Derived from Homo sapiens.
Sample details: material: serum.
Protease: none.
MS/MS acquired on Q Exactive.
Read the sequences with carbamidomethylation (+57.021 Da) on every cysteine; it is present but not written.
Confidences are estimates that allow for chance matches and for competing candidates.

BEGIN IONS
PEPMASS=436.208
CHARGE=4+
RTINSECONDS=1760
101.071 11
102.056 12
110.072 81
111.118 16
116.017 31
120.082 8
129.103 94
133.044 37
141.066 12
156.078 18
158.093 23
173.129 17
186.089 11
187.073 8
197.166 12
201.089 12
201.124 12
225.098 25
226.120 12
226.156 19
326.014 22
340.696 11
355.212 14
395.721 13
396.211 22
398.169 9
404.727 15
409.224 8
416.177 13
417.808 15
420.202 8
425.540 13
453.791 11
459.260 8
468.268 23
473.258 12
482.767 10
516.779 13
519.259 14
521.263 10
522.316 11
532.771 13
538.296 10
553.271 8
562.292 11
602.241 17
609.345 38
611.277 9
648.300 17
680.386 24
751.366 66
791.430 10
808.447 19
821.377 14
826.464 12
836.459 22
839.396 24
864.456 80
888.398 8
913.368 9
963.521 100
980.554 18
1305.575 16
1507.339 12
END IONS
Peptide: HSLCPRLVCGDKDQG (90%)
Modified residues: only the fixed ones
Molecular formula: C70H116N24O24S2
Calculated monoisotopic mass: 1740.8036 Da
Source protein: Apolipoprotein C-IV (APOC4, P55056)
Residues: 113-127
Peak identities: b2 225.098, b6 751.366, b7 864.456, b8 963.521, b11(2+) 648.300, y2-H2O 186.089, y2-NH3 187.073, y6-NH3 602.241, b8-H2O(2+) 473.258, b9-H2O(2+) 553.271, a7 836.459, internal-GDKD 416.177, imm(Q) 101.071, imm(H) 110.072, imm(C(cam)) 133.044